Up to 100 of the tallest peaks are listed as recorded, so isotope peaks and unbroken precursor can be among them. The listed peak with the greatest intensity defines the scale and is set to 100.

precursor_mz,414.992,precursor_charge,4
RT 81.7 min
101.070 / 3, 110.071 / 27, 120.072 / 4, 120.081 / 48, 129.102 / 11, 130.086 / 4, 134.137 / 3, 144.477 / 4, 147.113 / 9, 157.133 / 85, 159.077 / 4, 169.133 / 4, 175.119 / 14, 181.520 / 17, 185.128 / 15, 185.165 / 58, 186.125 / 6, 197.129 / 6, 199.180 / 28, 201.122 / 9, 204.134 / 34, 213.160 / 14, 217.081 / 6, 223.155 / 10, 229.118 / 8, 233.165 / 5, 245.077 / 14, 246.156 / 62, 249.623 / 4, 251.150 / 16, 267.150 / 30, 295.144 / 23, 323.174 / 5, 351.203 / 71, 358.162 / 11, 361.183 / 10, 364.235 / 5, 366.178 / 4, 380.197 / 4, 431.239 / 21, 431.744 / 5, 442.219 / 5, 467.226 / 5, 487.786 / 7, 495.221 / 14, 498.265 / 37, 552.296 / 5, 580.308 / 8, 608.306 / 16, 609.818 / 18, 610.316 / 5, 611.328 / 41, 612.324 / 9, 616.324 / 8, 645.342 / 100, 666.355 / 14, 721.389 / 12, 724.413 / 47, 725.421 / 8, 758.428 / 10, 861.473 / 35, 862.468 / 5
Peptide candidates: {"LVIIDEIHLLHDAR": 0.99}
Modified residues: none
Calculated mass: 1655.9359 Da
Explained intensity: 38%
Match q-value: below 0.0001
From protein: Activating signal cointegrator 1 complex subunit 3 family 1 ASCC3L1, putative (TGME49_223390, S8G5E6)
Position in protein: 665-678
Protein's organism: Toxoplasma gondii
Observed mass: 1655.939 Da
Explained peaks:
- 175.119: y1
- 246.156: y2
- 361.183: y3
- 249.623: y4++
- 611.328: y5
- 724.413: y6
- 861.473: y7
- 431.239: y7++
- 487.786: y8++
- 552.296: y9++
- 609.818: y10++
- 666.355: y11++
- 213.160: b2
- 185.165: a2
- 358.162: int IDE
- 364.235: int IHL
- 366.178: int LHD
- 380.197: int EIH
- 495.221: int DEIH
- 110.071: imm(H)
- 431.744: y7++ 13C
- 610.316: y10++ 13C
- 725.421: y6 13C

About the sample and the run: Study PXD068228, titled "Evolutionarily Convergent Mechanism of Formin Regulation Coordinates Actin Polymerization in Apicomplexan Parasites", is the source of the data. Sampled organism(s): Toxoplasma gondii ME49. Sample details: strain: ME49; extract: in-gel tryptic digest. The proteins underwent trypsin digestion. Which instrument? Orbitrap Eclipse.